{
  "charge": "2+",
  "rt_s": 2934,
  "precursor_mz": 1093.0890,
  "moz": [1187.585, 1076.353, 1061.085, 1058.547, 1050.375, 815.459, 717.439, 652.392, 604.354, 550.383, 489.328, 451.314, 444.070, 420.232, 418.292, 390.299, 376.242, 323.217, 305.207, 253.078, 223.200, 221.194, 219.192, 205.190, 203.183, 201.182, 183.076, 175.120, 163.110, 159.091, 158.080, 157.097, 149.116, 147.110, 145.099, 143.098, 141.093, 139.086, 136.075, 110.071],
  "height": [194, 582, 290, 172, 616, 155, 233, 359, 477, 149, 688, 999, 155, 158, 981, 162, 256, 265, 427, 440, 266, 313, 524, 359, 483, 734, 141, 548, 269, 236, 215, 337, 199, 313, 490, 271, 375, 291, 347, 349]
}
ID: [iTRAQ8plex]-LAYYQDELTM[Oxidation]SVK[iTRAQ8plex] 0.99
Mods: an iTRAQ 8-plex tag on the N-terminus, oxidation on M10 and an iTRAQ 8-plex tag on K13
Calculated mass: 2184.1598 Da
Precursor error: +1.7 ppm
Intensity explained: 30%
Measured neutral mass: 2184.163 Da
Residues whose order the peaks leave open: Q5-D6, L8-S11
Peak identities:
  451.31 y1
  550.38 y2
  418.29 b1
  489.33 b2
  652.39 b3
  815.46 b4
  1058.55 b6
  1187.59 b7
  390.30 a1
  1061.09 p-CH4SO++
  136.08 imm(Y)

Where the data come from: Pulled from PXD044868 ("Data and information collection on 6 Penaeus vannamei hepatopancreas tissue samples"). The sample was sourced from Penaeus vannamei. The sample: material: hepatopancreas; treatment: white spot syndrome virus infection; time: 12 h post infection. Protease: trypsin. Instrument = Q Exactive HF.